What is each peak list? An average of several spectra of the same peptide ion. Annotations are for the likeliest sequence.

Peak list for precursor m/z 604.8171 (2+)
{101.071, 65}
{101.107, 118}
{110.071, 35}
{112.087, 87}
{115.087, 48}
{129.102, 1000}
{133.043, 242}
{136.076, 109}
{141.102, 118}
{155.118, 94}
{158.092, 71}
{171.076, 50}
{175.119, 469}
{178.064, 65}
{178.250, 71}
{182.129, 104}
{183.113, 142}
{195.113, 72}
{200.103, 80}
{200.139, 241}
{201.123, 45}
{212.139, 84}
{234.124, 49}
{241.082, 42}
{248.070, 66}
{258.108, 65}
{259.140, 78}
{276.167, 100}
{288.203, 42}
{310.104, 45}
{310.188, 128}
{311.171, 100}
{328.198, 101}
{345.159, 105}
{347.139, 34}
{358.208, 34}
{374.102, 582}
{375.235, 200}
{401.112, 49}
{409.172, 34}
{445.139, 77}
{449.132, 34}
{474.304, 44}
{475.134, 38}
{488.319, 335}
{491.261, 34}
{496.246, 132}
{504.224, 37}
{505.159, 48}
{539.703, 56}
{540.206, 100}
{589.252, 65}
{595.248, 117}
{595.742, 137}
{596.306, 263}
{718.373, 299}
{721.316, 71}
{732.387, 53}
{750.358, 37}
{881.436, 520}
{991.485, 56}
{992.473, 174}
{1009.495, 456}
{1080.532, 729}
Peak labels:
* 175.119 = y1
* 276.167 = y2
* 375.235 = y3
* 488.319 = y4
* 718.373 = y6
* 881.436 = y7
* 1009.495 = y8
* 1080.532 = y9
* 200.139 = b2
* 328.198 = b3
* 491.261 = b4
* 721.316 = b6
* 158.092 = y1-NH3
* 259.140 = y2-NH3
* 358.208 = y3-NH3
* 991.485 = y8-H2O
* 992.473 = y8-NH3
* 496.246 = y8-H2O²⁺
* 182.129 = b2-H2O
* 183.113 = b2-NH3
* 310.188 = b3-H2O
* 311.171 = b3-NH3
* 101.107 = a1
* 596.306 = precursor-NH3²⁺
* 200.103 = int. AQ
* 201.123 = int. VT
* 101.071 = Imm-Q
* 112.087 = Imm-R-NH3
* 136.076 = Imm-Y
Plausible peptides: {"KAQYDDIVTR": "99%"}
Mods: none; Explained intensity: 58%

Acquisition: organism=Homo sapiens. Fragmentation was carried out by HCD.